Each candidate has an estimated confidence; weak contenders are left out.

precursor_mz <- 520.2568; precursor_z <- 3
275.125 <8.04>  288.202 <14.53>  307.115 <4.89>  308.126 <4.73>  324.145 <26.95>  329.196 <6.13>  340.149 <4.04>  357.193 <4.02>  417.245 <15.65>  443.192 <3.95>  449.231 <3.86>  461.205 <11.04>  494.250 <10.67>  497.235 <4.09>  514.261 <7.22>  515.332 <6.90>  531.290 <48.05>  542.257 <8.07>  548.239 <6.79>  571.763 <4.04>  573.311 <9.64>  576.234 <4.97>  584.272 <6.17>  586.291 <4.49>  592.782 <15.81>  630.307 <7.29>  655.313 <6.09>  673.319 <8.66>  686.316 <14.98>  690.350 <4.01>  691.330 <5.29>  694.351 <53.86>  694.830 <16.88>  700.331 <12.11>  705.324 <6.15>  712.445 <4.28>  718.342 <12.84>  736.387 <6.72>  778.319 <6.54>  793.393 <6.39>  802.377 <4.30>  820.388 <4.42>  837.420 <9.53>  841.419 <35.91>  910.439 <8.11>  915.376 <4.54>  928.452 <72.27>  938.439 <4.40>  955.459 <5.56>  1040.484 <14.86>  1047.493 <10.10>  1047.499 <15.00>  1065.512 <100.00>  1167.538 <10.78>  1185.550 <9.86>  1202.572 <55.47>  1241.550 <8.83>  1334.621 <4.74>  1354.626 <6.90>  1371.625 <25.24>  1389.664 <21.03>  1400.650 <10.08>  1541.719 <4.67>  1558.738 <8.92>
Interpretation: (+57.02)-IWHHSFYNELR, 0.90
Modified residues: carbamidomethylation on the N-terminus
Calculated mass: 1557.7477 Da
Precursor error: +0.6 ppm
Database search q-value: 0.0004
Fragment assignments:
ion	m/z
y2	288.202
y3	417.245
y4	531.290
y5	694.351
y6	841.419
y7	928.452
y8	1065.512
y9	1202.572
y10^2	694.830
b2	357.193
b3	494.250
b5	718.342
b8^2	571.763
y7-18	910.439
y8-18	1047.499
y9-17	1185.550
y9-18^2	592.782
y10-17	1371.625
y10-17^2	686.316
b5-18	700.331
a2	329.196
a5	690.350
int. HH	275.125
int. WH	324.145
int. WHH	461.205
int. WHHS	548.239

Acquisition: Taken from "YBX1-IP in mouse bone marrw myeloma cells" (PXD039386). The analysed material came from Mus musculus. Sample details: material: bone marrow myeloma cells; treatment: immunoprecipitation with anti-YBX1 antibody; extract: YBX1 immunoprecipitate, in-gel trypsin digest. Protein digestion was performed with trypsin. MS/MS on Q Exactive HF, fragmentation by CID.